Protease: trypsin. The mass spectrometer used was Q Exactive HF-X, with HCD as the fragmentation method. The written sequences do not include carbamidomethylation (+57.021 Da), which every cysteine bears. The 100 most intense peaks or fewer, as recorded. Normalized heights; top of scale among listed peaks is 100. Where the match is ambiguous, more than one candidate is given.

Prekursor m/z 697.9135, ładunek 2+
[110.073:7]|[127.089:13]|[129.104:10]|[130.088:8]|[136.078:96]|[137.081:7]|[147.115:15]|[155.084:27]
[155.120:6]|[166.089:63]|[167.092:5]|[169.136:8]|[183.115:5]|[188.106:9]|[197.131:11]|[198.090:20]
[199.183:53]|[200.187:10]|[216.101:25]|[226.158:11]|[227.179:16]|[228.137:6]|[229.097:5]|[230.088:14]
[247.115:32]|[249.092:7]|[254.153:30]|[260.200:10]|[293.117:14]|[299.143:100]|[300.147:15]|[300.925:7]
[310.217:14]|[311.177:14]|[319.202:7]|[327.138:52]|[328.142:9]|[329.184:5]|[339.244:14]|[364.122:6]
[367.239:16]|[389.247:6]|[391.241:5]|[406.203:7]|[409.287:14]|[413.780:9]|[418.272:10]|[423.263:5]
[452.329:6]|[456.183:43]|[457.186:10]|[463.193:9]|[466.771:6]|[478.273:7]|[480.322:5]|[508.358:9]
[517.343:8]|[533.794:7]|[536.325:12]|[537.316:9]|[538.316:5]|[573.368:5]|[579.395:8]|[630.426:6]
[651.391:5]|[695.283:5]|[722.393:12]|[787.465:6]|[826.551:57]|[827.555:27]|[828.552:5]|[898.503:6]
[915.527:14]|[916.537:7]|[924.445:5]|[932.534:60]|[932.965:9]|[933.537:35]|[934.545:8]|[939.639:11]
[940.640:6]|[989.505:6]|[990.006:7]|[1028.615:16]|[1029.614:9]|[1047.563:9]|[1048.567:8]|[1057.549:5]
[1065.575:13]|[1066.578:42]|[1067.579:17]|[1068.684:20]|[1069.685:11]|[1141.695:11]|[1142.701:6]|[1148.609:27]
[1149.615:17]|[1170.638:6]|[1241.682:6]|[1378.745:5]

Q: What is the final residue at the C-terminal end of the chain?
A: K, that is, lysine.

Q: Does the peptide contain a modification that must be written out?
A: No modifications to list.

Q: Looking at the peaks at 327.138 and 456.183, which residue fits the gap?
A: Difference 129.045, in line with glutamate (E) (residue mass 129.043).

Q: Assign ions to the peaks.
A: y1-H2O = 129.10, y1-NH3 = 130.09, immonium Y = 136.08, immonium Y 13C = 137.08, y1 = 147.12, a2 = 299.14, a2 13C = 300.15, int(LPV) = 310.22, y3 = 319.20, b2 = 327.14, b2 13C = 328.14, int(YEL) = 406.20, int(PVIV) = 409.29, y8++ = 413.78, y4 = 418.27, b3 = 456.18, b3 13C = 457.19, int(PVIVV) = 508.36, y5 = 517.34, int(PVIVVA) = 579.40, y6 = 630.43, y8 = 826.55, y8 13C = 827.56, y8 13C2 = 828.55, y9 = 939.64, y9 13C = 940.64, y10 = 1068.68, y10 13C = 1069.69

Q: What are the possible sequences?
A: YYELPVIVVATK
Conf.: very high, 99%
Likely interfering peptide: VM(ox)TDPIADFLTR (2+), giving b2 = 247.12, b4 = 463.19, y4 = 536.33, y6 = 722.39, y8 = 932.53, y9 = 1047.56, y10 = 1148.61